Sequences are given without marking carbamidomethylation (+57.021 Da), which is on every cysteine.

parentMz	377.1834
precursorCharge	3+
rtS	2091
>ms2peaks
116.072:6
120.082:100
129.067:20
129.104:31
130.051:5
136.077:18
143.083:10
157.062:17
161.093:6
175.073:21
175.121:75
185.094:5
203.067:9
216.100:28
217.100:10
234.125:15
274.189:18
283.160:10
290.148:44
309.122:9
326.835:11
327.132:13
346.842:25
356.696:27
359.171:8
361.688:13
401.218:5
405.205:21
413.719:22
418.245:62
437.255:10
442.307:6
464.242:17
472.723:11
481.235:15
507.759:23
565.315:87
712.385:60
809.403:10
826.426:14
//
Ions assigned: y1 (175.12), y2 (290.15), y3 (418.25), y4 (565.32), y4++ (283.16), y5 (712.39), y5++ (356.70), y6 (826.43), y6++ (413.72), y7++ (464.24), y8++ (507.76), b2 (203.07), y3-NH3 (401.22), y6-NH3 (809.40), y6-NH3++ (405.21), a2 (175.07), int. TN (216.10), imm. F (120.08)
Matches:
#1 N[Deamidated]STNFFKDR (99%)
Modifications: deamidation on N1 | Elemental formula: C49H72N14O17 | Monoisotopic mass: 1128.5200 Da | Taxon: Homo sapiens | Neutral mass: 1128.528 Da | Order not shown by the fragments: none

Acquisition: Origin (species): Homo sapiens. The protease used was trypsin. The fragments were produced by HCD.